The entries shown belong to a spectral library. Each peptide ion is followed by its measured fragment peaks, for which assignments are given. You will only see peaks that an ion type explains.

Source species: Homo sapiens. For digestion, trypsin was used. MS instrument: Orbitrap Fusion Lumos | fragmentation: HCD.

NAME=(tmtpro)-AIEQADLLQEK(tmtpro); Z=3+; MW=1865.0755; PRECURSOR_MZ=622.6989
#peak_mz, Abund, Annotation
215.139, 15, internal-IE-CO
225.123, 17, internal-IE-H2O
226.164, 21, y(1)²⁺
230.113, 19, internal-EQ-CO
240.097, 135, internal-EQ-H2O
242.149, 77, internal-LQ
243.133, 19, internal-IE
258.108, 88, internal-EQ
305.214, 79, intact tag
315.130, 113, internal-QAD
345.709, 160, y(3)-H2O²⁺
371.193, 38, internal-IEQ
376.252, 306, b(1)
444.172, 45, internal-EQAD
451.320, 811, y(1)
461.341, 23, a(2)
489.336, 783, b(2)
562.352, 87, y(2)-H2O
580.363, 545, y(2)
590.381, 20, a(3)
618.379, 603, b(3)
690.410, 80, y(3)-H2O
691.396, 229, y(3)-NH3
708.422, 407, y(3)
718.446, 24, a(4)
746.437, 195, b(4)
817.473, 56, b(5)
821.506, 122, y(4)
932.501, 999, b(6)
1045.585, 246, b(7)
END
Posterior probability: 0.99

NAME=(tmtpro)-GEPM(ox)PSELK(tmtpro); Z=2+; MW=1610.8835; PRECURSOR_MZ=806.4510
#peak_mz, Abund, Annotation
305.214, 50, intact tag
362.236, 47, b(1)
451.320, 149, y(1)
463.284, 76, a(2)
491.279, 294, b(2)
564.404, 82, y(2)
588.331, 23, b(3)
671.369, 73, b(4)-CH4SO
693.447, 40, y(3)
735.367, 71, b(4)
774.450, 999, prec-CH4SO²⁺
780.479, 20, y(4)
797.443, 31, prec-H2O²⁺
855.455, 13, b(6)-CH4SO
877.532, 255, y(5)
960.570, 14, y(6)-CH4SO
984.496, 60, b(7)-CH4SO
1048.494, 23, b(7)
1057.622, 226, y(7)-CH4SO
1097.579, 58, b(8)-CH4SO
1121.619, 86, y(7)
1161.581, 28, b(8)
1186.663, 19, y(8)-CH4SO
END
Posterior probability: 0.99